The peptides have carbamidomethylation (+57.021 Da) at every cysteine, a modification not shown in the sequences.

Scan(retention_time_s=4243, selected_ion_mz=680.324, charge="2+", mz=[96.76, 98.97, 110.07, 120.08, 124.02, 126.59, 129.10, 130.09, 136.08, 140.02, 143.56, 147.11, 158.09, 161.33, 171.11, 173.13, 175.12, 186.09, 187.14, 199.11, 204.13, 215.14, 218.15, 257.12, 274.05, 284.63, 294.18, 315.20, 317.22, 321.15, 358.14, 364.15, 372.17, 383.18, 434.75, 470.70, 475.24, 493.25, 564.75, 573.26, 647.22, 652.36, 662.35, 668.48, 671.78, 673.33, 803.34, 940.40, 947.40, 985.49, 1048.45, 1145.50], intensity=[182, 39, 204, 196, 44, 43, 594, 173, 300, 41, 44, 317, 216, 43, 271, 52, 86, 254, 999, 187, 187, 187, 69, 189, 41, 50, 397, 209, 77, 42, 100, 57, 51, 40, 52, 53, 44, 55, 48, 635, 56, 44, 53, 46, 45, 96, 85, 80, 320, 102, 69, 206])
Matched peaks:
y1 +K	147.11
y2 +A	218.15
y3 +P	315.20
y4 +C	475.24
y6 +PT	673.33
y8 +NC	947.40
y9 +T	1048.45
y10 +P	1145.50
y10^2	573.26
b2 +TL	215.14
y1-H2O	129.10
y1-NH3	130.09
y10-NH3^2	564.75
b3-H2O	294.18
a2	187.14
int. PT-CO	171.11
int. PT	199.11
Plausible peptides: {"TLPTNCPTCPAK": 0.99}
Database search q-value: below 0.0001
From protein: Receptor L-domain domain-containing protein (TRIADDRAFT_54804, B3RT17)
Protein positions: 183-194
Observed mass: 1358.633 Da
Order not fixed by the main ion series: T1-L2, N5-C6, P7-T8

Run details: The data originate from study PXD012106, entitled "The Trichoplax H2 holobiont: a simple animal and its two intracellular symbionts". Taxonomy: Trichoplax sp. H2. Sample details: material: whole animals. Protein cleavage by trypsin. Instrument: Q Exactive (fragmentation by HCD).